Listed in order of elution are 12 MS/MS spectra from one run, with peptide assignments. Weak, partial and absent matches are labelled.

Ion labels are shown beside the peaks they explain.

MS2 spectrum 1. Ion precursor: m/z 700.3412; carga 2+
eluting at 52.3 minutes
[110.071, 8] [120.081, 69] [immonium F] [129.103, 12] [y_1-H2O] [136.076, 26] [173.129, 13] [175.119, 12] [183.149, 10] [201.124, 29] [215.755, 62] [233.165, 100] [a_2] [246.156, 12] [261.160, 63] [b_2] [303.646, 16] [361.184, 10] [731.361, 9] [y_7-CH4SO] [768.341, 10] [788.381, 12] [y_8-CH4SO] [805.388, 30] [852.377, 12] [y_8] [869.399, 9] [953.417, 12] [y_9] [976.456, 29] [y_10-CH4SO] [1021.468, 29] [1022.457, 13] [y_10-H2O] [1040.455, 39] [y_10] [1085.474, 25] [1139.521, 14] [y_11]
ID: FLVSTGSDLEGM[Oxidation]K
Reliability: 90%

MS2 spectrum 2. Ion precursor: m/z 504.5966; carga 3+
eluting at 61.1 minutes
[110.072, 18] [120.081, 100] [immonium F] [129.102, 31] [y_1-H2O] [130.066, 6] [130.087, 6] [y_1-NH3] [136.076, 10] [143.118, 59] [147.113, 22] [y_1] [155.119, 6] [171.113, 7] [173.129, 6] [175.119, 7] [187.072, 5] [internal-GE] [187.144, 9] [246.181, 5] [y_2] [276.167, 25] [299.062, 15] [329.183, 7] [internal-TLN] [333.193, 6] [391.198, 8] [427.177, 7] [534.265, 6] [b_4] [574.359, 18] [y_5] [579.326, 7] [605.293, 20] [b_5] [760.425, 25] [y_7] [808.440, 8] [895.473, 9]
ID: KEFEAFGETLNVK
Reliability: 99%

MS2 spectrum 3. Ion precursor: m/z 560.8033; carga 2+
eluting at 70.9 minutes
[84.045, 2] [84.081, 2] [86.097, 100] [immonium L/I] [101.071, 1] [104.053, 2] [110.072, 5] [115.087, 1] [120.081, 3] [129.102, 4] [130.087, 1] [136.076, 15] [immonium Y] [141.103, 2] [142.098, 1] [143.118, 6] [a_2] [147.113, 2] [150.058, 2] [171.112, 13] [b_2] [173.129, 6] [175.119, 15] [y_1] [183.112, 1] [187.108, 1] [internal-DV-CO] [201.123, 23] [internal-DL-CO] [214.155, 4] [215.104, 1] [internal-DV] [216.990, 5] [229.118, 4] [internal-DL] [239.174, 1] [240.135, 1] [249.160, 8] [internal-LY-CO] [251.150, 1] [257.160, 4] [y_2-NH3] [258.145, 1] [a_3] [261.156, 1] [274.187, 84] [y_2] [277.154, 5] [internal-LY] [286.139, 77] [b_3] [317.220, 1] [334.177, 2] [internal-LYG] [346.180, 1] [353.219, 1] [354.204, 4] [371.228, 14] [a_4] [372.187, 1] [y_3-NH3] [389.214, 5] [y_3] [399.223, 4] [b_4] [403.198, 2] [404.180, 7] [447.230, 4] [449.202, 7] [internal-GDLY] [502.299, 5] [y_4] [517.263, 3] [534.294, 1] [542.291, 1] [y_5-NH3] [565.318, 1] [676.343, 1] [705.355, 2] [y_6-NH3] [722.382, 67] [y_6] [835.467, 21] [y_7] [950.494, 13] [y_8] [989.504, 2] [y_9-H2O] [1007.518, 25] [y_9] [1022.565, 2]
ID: LGDLYGLDVR
Reliability: 99%

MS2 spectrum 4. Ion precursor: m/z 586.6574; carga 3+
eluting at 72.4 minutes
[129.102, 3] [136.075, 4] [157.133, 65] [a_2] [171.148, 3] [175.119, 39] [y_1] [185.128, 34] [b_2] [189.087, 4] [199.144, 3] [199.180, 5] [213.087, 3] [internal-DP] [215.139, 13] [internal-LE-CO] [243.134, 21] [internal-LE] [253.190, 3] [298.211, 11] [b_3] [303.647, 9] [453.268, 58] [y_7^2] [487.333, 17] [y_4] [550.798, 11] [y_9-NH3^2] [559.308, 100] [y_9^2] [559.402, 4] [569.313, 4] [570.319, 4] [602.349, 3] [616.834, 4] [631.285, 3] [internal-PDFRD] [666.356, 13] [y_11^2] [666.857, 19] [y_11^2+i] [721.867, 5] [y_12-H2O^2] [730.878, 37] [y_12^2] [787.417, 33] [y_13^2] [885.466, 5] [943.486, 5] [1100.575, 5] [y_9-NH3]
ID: ALLEVDPDFRDALKR
Reliability: 99%

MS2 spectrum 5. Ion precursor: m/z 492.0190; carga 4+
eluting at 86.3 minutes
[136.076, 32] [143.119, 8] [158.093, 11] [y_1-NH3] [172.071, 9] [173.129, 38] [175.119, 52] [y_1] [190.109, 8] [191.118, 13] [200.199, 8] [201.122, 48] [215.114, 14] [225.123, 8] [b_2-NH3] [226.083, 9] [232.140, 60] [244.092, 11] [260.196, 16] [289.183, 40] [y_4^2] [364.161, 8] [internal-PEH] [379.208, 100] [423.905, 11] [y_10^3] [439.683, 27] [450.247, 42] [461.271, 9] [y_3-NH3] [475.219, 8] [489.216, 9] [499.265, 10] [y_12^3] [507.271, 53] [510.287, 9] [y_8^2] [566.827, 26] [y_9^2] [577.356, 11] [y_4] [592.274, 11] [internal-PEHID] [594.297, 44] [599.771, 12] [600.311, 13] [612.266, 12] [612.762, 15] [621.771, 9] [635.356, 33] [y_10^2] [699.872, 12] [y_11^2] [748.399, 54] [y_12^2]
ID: LQDIPEHIDIVDVFRR
Reliability: 90%

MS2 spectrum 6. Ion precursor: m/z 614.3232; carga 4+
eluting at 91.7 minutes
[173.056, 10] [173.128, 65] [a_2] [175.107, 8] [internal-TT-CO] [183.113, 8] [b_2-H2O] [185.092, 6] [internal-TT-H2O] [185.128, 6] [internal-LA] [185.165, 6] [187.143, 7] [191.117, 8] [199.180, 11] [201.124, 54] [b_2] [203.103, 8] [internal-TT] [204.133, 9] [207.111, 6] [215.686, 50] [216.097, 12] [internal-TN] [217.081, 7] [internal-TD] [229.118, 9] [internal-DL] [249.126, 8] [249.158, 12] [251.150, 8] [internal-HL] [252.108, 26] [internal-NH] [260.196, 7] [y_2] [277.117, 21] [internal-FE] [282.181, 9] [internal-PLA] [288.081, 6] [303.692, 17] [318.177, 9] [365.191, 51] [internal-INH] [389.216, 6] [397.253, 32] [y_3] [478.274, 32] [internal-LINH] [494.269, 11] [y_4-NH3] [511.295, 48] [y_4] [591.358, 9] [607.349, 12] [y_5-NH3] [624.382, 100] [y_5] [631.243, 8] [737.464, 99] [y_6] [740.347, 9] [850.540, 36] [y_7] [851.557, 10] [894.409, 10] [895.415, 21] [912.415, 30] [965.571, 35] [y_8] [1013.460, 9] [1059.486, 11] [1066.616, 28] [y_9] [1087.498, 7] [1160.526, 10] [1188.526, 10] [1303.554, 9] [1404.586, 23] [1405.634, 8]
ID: VTTNYDHPLAFETDLLINHLK
Reliability: 90%

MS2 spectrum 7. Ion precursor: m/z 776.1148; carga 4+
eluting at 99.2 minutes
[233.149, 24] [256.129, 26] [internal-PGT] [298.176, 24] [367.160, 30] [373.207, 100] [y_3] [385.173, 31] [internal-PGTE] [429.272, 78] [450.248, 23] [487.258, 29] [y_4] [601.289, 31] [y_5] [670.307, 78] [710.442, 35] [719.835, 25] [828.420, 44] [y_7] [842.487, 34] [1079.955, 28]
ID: VMPGTEFFLGHSEHVLDDDFNLNNPEK
Reliability: 60%
Could also be: none of these (confidence 40%)

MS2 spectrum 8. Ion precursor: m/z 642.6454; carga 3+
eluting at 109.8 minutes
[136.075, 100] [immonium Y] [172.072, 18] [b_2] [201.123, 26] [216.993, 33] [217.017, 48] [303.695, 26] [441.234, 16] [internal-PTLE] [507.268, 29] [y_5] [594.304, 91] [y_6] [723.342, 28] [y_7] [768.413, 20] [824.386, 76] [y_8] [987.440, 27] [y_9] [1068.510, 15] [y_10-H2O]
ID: GNPTLEVEVYTESGAFGR
Reliability: 90%

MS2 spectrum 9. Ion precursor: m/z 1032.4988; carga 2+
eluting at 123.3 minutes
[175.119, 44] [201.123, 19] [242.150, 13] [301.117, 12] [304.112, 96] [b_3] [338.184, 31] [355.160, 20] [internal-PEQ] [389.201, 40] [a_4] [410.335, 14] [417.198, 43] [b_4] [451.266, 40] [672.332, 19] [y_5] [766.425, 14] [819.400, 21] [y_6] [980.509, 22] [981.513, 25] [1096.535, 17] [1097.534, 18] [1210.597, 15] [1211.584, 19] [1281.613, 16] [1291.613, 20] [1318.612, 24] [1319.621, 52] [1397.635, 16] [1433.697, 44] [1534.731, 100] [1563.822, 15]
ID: TSDILPEQFDVFYQFSK
Reliability: 90%

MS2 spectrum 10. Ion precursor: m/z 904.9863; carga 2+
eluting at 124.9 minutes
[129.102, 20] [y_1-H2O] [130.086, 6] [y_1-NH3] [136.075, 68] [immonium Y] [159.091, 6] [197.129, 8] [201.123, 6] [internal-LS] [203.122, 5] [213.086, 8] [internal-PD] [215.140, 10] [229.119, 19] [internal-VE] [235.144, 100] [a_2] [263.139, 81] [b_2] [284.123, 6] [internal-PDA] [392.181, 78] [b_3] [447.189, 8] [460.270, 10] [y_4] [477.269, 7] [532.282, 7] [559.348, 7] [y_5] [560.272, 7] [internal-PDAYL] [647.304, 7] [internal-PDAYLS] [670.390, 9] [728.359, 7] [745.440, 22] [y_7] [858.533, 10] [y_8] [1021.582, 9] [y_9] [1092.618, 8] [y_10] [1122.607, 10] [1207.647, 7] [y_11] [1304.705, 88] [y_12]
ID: YVELPDAYLSVVEALK
Reliability: 99%

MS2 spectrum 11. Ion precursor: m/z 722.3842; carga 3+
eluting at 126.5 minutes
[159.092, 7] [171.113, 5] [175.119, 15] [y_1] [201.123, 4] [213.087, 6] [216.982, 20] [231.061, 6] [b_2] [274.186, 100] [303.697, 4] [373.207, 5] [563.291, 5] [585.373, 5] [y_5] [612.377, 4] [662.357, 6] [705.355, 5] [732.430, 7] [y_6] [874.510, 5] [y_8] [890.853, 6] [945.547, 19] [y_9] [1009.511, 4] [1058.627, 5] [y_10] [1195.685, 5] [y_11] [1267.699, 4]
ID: DDLPDFPVAHIAAAFPIISR
Reliability: 90%

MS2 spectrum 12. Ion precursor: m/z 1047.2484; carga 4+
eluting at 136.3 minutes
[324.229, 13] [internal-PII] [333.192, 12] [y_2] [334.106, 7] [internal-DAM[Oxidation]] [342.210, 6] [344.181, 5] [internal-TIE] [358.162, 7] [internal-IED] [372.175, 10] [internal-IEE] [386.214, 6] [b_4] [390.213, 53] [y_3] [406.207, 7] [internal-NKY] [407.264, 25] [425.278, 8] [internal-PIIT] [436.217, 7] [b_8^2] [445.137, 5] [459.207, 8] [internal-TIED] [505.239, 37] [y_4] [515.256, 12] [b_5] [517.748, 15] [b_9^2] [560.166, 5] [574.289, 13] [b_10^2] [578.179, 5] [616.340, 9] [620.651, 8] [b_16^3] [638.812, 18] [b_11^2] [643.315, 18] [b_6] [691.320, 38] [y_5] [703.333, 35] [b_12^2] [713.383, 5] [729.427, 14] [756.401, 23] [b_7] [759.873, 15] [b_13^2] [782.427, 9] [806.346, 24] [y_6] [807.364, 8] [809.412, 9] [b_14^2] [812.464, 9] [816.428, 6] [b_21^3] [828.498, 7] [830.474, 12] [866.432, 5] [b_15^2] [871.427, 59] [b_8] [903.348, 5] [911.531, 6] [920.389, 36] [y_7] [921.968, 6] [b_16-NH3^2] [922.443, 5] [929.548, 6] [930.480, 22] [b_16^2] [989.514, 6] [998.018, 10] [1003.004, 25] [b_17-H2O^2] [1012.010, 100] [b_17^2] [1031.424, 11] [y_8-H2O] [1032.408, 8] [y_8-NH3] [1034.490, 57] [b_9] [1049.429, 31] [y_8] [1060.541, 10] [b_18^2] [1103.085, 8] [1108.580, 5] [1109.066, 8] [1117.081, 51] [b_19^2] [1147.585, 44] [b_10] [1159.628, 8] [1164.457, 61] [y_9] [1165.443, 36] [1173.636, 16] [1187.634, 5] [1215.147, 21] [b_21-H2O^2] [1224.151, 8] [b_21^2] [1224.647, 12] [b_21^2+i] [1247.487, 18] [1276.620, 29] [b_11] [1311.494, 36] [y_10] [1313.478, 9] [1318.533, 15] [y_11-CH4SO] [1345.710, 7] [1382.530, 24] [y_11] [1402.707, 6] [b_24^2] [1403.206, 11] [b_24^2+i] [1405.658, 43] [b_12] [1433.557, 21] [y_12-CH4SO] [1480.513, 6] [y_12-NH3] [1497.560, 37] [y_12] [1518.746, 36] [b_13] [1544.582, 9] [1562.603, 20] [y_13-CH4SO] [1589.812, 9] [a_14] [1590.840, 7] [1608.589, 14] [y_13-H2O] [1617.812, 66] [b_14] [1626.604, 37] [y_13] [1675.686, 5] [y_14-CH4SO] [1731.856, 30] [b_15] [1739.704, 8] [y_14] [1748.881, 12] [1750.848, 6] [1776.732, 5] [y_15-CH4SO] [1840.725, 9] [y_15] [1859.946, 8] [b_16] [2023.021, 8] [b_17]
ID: RSAAEQIDYIEELVNKYPIITIEDAM[Oxidation]DENDWDGWK
Reliability: 99%

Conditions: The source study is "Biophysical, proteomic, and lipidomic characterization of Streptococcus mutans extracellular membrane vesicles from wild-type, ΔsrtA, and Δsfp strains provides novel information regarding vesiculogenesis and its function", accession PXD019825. Sample from Streptococcus mutans serotype C. Experimental condition: material: cytoplasmic membrane; medium: Terleckyj defined medium; genotype: sfp deletion. Proteins were subjected to digestion with trypsin. Mass spectrometer: Q Exactive HF.